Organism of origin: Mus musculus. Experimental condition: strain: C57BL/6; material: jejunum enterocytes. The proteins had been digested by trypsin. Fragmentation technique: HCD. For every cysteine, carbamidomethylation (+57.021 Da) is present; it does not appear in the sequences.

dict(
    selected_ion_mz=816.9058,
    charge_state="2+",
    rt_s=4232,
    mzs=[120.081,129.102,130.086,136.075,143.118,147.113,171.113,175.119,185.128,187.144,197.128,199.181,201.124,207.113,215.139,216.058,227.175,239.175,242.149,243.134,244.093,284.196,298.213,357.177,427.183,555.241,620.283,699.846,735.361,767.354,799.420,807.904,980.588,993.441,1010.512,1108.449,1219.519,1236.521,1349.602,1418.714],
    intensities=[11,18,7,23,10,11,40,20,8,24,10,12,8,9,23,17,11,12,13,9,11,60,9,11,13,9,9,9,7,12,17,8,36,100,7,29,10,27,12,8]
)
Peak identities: 175.119: y1, 620.283: y4, 767.354: y5, 993.441: y7, 1108.449: y8, 1236.521: y9, 1349.602: y10, 171.113: b2, 284.196: b3, 1219.519: y9-NH3, 143.118: a2, 807.904: p-H2O^2, 185.128: int. AL, 199.181: int. LL-CO, 227.175: int. LL, 242.149: int. LQ, 244.093: int. QD, 298.213: int. ALL, 357.177: int. LQD, 120.081: immonium F, 136.075: immonium Y
Potential peptides:
#1 VALLQDPEFYEH(ox)R - 0.70
Precursor neutral mass: 1631.797 Da